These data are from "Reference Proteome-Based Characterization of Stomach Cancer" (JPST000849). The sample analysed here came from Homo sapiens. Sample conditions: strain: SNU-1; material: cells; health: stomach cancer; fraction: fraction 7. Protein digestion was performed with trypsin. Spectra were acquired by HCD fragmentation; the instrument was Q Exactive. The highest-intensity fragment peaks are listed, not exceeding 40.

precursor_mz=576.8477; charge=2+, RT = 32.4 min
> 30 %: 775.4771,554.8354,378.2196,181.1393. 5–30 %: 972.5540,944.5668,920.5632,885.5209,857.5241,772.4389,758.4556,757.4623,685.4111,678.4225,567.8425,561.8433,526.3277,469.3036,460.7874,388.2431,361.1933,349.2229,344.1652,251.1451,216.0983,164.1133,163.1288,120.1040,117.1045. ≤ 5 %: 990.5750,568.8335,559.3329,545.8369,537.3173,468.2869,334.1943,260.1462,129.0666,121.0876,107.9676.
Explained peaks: 181.1393 = y1 +R(+6); 468.2869 = y4 +SLS; 678.4225 = y6 +PL; 775.4771 = y7 +P; 388.2431 = y7 2+; 469.3036 = y8 2+ +R(+6); 526.3277 = y9 2+ +N; 216.0983 = b2 +TN; 378.2196 = b3 +R(+6); 685.4111 = b6 +PPL; 772.4389 = b7 +S; 885.5209 = b8 +L; 972.5540 = b9 +S; 163.1288 = y1-H2O; 164.1133 = y1-NH3; 251.1451 = y2-NH3; 757.4623 = y7-H2O; 758.4556 = y7-NH3; 920.5632 = y8-NH3; 460.7874 = y8-NH3 2+; 361.1933 = b3-NH3; 944.5668 = a9; 567.8425 = p-H2O 2+
Potential peptides:
* TNR(+6)PPLSLSR(+6), near certain
Modifications: a heavy SILAC label on R3 and a heavy SILAC label on R10
Theoretical neutral mass: 1151.6814 Da
Matched intensity: 74%
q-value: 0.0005
Protein: Large ribosomal subunit protein eL18 (RPL18, Q07020)
Taxon: Homo sapiens
Precursor neutral mass: 1151.681 Da
Residues the ladder does not order: P5-L6